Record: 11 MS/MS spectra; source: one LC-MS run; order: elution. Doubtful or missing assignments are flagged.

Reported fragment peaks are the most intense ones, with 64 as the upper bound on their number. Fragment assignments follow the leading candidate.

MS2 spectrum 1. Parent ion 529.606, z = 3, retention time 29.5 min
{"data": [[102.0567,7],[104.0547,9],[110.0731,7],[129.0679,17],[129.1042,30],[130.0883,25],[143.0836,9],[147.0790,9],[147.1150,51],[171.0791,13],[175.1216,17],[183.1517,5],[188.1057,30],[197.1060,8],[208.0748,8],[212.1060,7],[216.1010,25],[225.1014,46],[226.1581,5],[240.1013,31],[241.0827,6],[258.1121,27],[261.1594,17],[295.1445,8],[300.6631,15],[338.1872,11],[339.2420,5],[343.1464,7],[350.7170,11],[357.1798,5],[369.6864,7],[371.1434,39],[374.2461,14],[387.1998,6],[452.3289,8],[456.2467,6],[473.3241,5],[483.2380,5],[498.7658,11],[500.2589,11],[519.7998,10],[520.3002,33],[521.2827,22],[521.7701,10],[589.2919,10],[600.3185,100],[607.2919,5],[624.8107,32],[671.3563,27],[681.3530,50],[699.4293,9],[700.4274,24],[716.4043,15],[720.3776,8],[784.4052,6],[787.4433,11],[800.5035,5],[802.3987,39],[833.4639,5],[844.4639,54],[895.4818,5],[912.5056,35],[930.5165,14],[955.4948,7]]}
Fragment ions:
102.0567	imm. E
110.0731	imm. H
175.1216	y1
197.1060	a2
225.1014	b2
338.1872	b3
369.6864	y5^2
500.2589	y12^3
589.2919	y9^2
624.8107	y10^2
681.3530	y11^2
ID: SHLANVPEDRYER picked at isotope +1
Posterior probability: 80%
Alternatives: none close

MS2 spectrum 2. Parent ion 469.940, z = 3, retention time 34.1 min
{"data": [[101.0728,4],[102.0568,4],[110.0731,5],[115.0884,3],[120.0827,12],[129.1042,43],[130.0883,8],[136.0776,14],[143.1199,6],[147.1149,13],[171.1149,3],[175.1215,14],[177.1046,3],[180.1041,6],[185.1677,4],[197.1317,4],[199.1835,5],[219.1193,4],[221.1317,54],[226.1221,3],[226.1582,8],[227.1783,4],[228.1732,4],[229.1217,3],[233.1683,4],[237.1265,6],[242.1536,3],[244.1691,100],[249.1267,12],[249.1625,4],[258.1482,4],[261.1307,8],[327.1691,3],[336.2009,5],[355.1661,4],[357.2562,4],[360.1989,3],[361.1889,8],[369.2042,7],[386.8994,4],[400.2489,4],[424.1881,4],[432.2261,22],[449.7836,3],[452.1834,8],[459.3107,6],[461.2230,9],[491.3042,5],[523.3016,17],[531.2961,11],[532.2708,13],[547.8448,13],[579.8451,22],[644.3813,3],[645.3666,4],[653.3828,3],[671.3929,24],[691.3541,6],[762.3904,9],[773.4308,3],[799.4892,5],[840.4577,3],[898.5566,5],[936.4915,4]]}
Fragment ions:
120.0827	imm. F
175.1215	y1
221.1317	a2
249.1267	b2
336.2009	y6^2
360.1989	b6-NH3^2
386.8994	y10^3
400.2489	y7^2
449.7836	y8^2
459.3107	y4
491.3042	y9-CH4SO^2
523.3016	y9^2
547.8448	y10-CH4SO^2
579.8451	y10^2
644.3813	y11-H2O^2
653.3828	y11^2
671.3929	y6
799.4892	y7
898.5566	y8
ID: TFIM(+15.99)VKPDGVKR picked at isotope +1
Posterior probability: 99%
Alternatives: none close
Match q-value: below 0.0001
Protein's organism: Brochothrix thermosphacta

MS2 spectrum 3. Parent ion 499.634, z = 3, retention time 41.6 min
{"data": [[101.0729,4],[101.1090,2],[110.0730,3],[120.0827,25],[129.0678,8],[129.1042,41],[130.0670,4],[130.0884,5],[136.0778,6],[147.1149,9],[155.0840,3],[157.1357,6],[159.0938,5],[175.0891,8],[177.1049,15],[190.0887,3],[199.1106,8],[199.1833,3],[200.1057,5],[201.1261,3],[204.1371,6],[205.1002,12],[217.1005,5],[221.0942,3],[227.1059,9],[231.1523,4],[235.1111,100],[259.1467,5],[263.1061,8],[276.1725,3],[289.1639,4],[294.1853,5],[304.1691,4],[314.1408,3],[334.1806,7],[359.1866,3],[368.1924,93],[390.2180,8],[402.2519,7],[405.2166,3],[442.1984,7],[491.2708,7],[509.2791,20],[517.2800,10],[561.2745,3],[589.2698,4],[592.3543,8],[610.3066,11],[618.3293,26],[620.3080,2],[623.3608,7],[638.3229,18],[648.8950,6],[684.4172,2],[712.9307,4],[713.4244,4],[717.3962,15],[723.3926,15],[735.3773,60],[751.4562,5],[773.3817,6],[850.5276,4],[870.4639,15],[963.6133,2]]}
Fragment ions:
101.0729	a2
101.1090	imm. K
110.0730	imm. H
129.0678	b2
129.1042	y1-H2O
130.0884	y1-NH3
136.0778	imm. Y
147.1149	y1
200.1057	b3
509.2791	y4-NH3
592.3543	y10^2
623.3608	y5
648.8950	y11^2
684.4172	y12^2
712.9307	y13^2
751.4562	y6
850.5276	y7
963.6133	y8
ID: AGAIGYLVKPLHEK picked at isotope +1
Posterior probability: 90%
Alternatives: none close
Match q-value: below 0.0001
Protein's organism: Brochothrix thermosphacta

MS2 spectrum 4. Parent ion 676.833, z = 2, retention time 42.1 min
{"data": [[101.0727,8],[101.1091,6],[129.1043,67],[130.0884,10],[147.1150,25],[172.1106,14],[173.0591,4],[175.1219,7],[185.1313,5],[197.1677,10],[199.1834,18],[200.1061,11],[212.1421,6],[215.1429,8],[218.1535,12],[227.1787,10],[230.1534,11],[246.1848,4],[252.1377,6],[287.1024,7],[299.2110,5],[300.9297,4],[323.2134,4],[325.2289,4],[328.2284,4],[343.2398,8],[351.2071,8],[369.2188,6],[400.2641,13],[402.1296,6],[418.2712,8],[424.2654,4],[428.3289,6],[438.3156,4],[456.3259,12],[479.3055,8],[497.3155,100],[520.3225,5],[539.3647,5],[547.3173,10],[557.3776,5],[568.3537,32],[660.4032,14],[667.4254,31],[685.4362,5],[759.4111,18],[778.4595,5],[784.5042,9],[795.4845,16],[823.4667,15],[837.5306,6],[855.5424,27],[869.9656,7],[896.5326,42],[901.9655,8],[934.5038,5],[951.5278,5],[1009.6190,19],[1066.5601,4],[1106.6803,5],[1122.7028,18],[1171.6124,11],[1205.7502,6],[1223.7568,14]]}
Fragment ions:
101.0727	imm. Q
101.1091	imm. K
129.1043	y1-H2O
130.0884	y1-NH3
147.1150	y1
173.0591	b2
218.1535	y2
287.1024	b3
299.2110	y3-H2O
400.2641	y4-H2O
402.1296	b4
418.2712	y4
547.3173	y5
660.4032	y6
823.4667	y7
934.5038	y8-NH3
951.5278	y8
1066.5601	y9
ID: N(+0.98)GNDQYLETVAK
Posterior probability: 98%
Alternatives: none close
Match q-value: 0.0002
Protein's organism: Brochothrix thermosphacta

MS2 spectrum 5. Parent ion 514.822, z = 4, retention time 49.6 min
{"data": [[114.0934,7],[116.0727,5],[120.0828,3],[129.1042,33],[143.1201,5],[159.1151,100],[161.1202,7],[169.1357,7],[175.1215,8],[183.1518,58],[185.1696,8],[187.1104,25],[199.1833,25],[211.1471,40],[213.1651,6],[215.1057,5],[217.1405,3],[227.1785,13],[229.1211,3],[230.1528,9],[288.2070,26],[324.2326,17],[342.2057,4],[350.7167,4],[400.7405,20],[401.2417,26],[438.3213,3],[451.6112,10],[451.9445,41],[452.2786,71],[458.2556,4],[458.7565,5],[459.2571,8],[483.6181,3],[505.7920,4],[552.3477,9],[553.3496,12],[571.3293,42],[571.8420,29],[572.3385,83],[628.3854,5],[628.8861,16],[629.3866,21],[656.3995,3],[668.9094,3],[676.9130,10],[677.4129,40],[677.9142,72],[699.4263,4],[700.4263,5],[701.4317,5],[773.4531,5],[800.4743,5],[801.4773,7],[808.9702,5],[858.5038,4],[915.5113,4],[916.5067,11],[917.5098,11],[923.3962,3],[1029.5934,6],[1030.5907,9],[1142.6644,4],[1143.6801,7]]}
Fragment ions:
129.1042	y1-H2O
199.1833	a2
227.1785	b2
483.6181	y13^3
656.3995	y12^2
773.4531	y14^2
808.9702	y15^2
858.5038	y16^2
ID: LILVAPHGPLKSDVINQIK picked at isotope +1
Posterior probability: 85%
Alternatives: none close
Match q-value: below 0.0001
Protein's organism: Brochothrix thermosphacta

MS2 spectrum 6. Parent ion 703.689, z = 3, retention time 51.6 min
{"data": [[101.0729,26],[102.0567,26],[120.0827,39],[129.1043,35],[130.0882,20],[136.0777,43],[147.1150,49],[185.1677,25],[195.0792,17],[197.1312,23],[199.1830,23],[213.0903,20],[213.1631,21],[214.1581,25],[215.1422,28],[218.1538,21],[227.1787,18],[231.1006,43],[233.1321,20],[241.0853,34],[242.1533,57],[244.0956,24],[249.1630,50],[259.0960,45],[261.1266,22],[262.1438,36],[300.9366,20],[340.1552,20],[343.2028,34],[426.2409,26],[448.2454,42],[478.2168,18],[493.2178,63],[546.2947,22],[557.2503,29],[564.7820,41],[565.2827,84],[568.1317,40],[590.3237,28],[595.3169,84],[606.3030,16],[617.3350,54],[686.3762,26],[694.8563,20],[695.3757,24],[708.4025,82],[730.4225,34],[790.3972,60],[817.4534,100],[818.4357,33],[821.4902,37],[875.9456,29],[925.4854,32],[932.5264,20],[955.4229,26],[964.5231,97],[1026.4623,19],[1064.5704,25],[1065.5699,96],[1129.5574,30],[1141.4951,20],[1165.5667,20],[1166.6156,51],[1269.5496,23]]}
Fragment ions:
101.0729	imm. Q
102.0567	a1
120.0827	imm. F
129.1043	y1-H2O
130.0882	y1-NH3
147.1150	y1
231.1006	a2
241.0853	b2-H2O
259.0960	b2
262.1438	y2
340.1552	b3-H2O
343.2028	y3-H2O
448.2454	y4
478.2168	b8-H2O^2
595.3169	y5
708.4025	y6
818.4357	y14^2
821.4902	y7
875.9456	y15^2
925.4854	y16^2
932.5264	y8-NH3
955.4229	b8-H2O
1026.4623	b9-H2O
1064.5704	y9
1065.5699	y9 13C
1141.4951	b10-H2O
1269.5496	b11-H2O
ID: EEVDTRNEADQLIFSVDK picked at isotope +1
Posterior probability: 99%
Alternatives: none close
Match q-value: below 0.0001
Protein's organism: Brochothrix thermosphacta

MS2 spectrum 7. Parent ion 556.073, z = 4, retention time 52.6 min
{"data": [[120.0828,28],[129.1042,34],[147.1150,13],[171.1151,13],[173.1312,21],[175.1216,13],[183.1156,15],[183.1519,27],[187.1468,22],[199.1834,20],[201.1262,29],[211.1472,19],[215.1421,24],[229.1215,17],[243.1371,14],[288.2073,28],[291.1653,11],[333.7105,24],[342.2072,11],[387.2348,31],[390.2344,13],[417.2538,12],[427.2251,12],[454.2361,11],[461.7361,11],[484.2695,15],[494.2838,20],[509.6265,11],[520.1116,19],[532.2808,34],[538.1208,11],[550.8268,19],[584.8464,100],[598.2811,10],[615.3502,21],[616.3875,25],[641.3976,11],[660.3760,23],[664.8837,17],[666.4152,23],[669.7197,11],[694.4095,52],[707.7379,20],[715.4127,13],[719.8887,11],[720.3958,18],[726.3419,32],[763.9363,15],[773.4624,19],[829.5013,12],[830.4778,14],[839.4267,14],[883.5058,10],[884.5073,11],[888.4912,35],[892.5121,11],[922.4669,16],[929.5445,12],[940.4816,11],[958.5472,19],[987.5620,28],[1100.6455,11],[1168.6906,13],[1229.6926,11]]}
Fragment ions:
175.1216	y1
288.2073	y2
291.1653	b5^2
342.2072	int VEI
387.2348	y6^2
417.2538	y3
427.2251	int PTVE
484.2695	b4
494.2838	y8^2
509.6265	y13^3
532.2808	y4
550.8268	y9^2
615.3502	y10^2
660.3760	y5
664.8837	y11^2
666.4152	a6
669.7197	y17^3
694.4095	b6
707.7379	y18^3
715.4127	y12^2
763.9363	y13^2
773.4624	y6
888.4912	y7
892.5121	b8
987.5620	y8
1100.6455	y9
1229.6926	y10
ID: VNNRPLPTVEIVDLKDELR picked at isotope +1
Posterior probability: 99%
Alternatives: none close
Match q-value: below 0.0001
Protein's organism: Brochothrix thermosphacta

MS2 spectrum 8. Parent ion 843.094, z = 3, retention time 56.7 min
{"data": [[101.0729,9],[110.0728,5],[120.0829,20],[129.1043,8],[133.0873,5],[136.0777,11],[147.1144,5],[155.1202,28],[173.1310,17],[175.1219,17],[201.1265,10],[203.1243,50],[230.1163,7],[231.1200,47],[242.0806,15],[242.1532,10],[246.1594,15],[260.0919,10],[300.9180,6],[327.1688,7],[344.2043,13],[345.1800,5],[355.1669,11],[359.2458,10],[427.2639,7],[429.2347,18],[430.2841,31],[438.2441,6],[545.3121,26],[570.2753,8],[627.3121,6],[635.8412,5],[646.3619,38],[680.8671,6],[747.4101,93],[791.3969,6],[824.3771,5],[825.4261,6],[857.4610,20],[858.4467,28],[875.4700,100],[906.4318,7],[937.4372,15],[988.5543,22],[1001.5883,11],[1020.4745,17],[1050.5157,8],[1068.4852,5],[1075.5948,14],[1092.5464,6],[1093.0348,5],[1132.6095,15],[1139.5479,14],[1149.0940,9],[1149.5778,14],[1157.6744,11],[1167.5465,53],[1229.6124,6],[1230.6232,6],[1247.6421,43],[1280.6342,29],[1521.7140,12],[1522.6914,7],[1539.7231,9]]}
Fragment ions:
101.0729	imm. Q
110.0728	imm. H
120.0829	imm. F
136.0777	imm. Y
173.1310	int SI-CO
175.1219	y1
201.1265	int SI
203.1243	a2
230.1163	int QT
231.1200	b2
242.0806	int N(+0.98)GS-H2O
242.1532	int IQ
246.1594	y2
260.0919	int N(+0.98)GS
344.2043	b3
359.2458	y3
429.2347	y8-H2O^2
430.2841	y4
438.2441	y8^2
545.3121	y5
646.3619	y6
680.8671	y13^2
747.4101	y7
791.3969	b6
857.4610	y8-H2O
858.4467	y8-NH3
875.4700	y8
906.4318	b7
988.5543	y9
1020.4745	b9
1075.5948	y10
1092.5464	y20^2
1132.6095	y11
1139.5479	a10
1167.5465	b10
1230.6232	y12-NH3
1247.6421	y12
1280.6342	b11
1521.7140	b14-H2O
1522.6914	b14-NH3
1539.7231	b14
ID: VMLYFHDGGFIN(+0.98)GSIQTTDALAR
Posterior probability: 99%
Alternatives: none close
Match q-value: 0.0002
Protein's organism: Brochothrix thermosphacta

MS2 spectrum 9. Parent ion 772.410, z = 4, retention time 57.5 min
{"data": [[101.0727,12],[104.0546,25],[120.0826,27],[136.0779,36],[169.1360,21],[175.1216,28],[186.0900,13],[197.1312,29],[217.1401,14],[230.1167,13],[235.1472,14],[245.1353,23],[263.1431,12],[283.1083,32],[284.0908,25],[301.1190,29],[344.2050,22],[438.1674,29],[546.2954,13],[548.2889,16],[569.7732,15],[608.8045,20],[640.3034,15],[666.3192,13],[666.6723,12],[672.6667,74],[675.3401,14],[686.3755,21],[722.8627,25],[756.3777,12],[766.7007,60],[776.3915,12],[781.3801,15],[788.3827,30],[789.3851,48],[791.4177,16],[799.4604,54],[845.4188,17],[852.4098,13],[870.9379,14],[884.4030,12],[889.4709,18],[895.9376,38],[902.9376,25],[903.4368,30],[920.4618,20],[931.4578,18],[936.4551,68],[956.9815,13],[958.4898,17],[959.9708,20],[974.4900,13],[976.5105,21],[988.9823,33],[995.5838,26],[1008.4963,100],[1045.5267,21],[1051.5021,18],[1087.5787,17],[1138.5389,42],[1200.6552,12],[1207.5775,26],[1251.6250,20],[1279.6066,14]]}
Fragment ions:
101.0727	imm. Q
104.0546	imm. M
175.1216	y1
608.8045	y10^2
666.3192	y11^2
686.3755	b6
722.8627	y12^2
788.3827	y13^2
799.4604	b7
852.4098	y14^2
870.9379	y15-CH4SO^2
902.9376	y15^2
903.4368	y15^2 13C
956.9815	y17-CH4SO^2
988.9823	y17^2
995.5838	b9
1045.5267	y18^2
ID: KC(+57.02)NLLGLPVITATQMLDSM(+15.99)QNNPRPTR picked at isotope +2
Posterior probability: 85%
Alternatives: none close
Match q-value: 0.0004
Protein's organism: Brochothrix thermosphacta

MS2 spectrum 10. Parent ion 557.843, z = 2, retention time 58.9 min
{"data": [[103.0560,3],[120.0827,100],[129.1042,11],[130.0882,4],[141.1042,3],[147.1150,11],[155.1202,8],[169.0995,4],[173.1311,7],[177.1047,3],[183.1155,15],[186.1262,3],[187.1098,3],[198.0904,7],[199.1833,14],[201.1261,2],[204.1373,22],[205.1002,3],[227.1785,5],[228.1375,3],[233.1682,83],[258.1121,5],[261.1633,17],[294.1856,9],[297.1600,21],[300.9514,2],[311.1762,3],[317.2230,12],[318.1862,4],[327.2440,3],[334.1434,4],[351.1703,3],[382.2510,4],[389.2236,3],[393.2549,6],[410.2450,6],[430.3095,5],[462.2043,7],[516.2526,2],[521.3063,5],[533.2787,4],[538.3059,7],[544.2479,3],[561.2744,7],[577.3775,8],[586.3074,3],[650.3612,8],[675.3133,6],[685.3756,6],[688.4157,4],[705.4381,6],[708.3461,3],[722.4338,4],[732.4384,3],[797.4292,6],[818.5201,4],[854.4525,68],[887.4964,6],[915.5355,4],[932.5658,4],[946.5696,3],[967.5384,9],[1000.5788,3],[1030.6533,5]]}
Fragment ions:
120.0827	imm. F
129.1042	y1-H2O
130.0882	y1-NH3
147.1150	y1
155.1202	a2
183.1155	b2
186.1262	y2-H2O
187.1098	y2-NH3
199.1833	int II-CO
204.1373	y2
227.1785	int II
228.1375	int NL
233.1682	int FI-CO
261.1633	int FI
297.1600	b3
317.2230	y3
382.2510	a4
389.2236	int LQF
410.2450	b4
430.3095	y4
538.3059	b5
577.3775	y5
685.3756	b6
688.4157	y6-NH3
705.4381	y6
818.5201	y7
915.5355	y8-NH3
932.5658	y8
ID: (+26.02)-VGNLQFIIGK
Posterior probability: 90%
Alternatives: none close
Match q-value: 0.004
Protein's organism: Brochothrix thermosphacta

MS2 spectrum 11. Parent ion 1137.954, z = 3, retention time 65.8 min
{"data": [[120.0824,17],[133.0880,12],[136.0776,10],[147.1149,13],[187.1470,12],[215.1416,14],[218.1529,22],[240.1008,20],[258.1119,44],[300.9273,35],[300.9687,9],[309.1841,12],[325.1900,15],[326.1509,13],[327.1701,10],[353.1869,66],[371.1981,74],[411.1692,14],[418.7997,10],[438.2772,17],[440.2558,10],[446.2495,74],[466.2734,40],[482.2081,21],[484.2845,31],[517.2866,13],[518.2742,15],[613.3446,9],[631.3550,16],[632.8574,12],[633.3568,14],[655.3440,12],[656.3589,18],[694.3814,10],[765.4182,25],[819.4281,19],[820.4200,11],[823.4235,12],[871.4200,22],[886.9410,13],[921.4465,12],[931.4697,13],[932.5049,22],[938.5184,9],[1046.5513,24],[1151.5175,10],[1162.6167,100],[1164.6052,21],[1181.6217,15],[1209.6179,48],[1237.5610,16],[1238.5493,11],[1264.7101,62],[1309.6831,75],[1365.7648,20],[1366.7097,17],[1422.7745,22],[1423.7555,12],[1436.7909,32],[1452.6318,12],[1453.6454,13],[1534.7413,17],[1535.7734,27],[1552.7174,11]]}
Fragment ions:
120.0824	imm. F
136.0776	imm. Y
147.1149	y1
218.1529	y2
326.1509	int PNN
327.1701	int PTGA
440.2558	int PTGAI
466.2734	y9-H2O^2
632.8574	y12^2
633.3568	y12^2 13C
656.3589	b5
819.4281	b6
886.9410	b15-NH3^2
932.5049	b7
938.5184	y19^2
1046.5513	b8
1181.6217	a9
1209.6179	b9
1264.7101	y12
1365.7648	y13
1436.7909	y14
1534.7413	b12
ID: RAEWLYLNYPNNPTGAIATPAFFAETVALAK picked at isotope +2
Posterior probability: 80%
Alternatives: none close

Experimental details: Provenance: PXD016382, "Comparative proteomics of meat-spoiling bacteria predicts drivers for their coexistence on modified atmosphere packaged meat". The protease used was trypsin. Fragment spectra were generated by HCD and measured on Q Exactive HF-X.